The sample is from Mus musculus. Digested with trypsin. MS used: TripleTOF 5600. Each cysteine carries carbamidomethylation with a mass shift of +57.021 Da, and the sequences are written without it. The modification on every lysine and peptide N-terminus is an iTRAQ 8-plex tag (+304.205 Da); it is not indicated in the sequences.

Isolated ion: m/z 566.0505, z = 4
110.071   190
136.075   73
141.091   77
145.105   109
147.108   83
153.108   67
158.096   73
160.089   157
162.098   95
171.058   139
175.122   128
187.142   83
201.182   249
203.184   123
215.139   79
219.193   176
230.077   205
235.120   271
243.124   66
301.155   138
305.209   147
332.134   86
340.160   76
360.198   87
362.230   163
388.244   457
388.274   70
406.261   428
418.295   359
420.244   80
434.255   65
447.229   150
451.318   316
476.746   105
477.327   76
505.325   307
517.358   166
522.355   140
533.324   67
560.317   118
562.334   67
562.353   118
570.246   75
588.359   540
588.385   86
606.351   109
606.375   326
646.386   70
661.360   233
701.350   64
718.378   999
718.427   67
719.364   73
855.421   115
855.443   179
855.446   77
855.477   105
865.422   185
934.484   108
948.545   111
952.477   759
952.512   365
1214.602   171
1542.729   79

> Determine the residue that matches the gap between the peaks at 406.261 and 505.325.
Peak-to-peak difference 99.064; matches valine (V), residue mass 99.068.

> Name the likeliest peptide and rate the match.
TVTLGGDVFDPHGTLSGGAR (confidence 99%)

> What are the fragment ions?
110.071 (immonium H); 175.122 (y1); 187.142 (internal TL-CO); 215.139 (internal TL); 230.077 (internal GGD); 235.120 (internal PH); 360.198 (y4); 406.261 (b1); 447.229 (y5); 476.746 (y10²⁺); 477.327 (a2); 505.325 (b2); 560.317 (y6); 588.359 (b3-H2O); 606.375 (b3); 661.360 (y7); 701.350 (y8-NH3); 718.378 (y8); 855.443 (y9); 934.484 (y10-H2O); 948.545 (b7); 952.512 (y10); 1214.602 (y12); 1542.729 (y16)

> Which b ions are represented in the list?
b1, b2, b3 and b7.

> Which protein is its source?
Structural maintenance of chromosomes protein 2 (Smc2, Q8CG48), residues 649 to 668.

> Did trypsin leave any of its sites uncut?
No, none.

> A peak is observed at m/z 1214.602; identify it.
The signal at m/z 1214.602 corresponds to y12, namely the last 12 residues (FDPHGTLSGGAR), charge 1+.